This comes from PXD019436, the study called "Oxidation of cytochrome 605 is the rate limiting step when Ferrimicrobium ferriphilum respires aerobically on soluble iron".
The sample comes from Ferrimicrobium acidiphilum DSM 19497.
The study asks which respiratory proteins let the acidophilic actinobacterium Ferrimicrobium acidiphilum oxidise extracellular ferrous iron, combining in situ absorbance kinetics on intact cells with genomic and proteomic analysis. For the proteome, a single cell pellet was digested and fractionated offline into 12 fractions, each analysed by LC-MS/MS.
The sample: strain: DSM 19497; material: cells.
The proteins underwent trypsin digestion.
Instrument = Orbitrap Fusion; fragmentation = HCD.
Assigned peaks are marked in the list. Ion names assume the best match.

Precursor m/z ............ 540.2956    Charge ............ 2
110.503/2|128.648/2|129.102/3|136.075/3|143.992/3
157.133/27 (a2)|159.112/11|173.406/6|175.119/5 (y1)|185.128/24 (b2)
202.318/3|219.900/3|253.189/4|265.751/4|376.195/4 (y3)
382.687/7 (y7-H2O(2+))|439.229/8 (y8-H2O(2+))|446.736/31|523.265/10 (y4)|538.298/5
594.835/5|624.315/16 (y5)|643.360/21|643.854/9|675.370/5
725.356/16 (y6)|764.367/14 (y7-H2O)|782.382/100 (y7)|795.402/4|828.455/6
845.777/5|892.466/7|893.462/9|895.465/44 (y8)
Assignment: ALIGTTFSNR
Estimated confidence: near certain
Chemical formula: C47H78N14O15
Theoretical neutral mass: 1078.5771 Da
Precursor mass error: -0.4 ppm
Explained intensity: 64%
Bond coverage: 7 of 9
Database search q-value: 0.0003
From protein: Glycosyltransferase RgtA/B/C/D-like domain-containing protein (FEAC_15060, A0A0D8FUW1)
Organism: Ferrimicrobium acidiphilum
Specificity: one end was not made by the enzyme
Residues the ladder does not order: A1-L2, S8-N9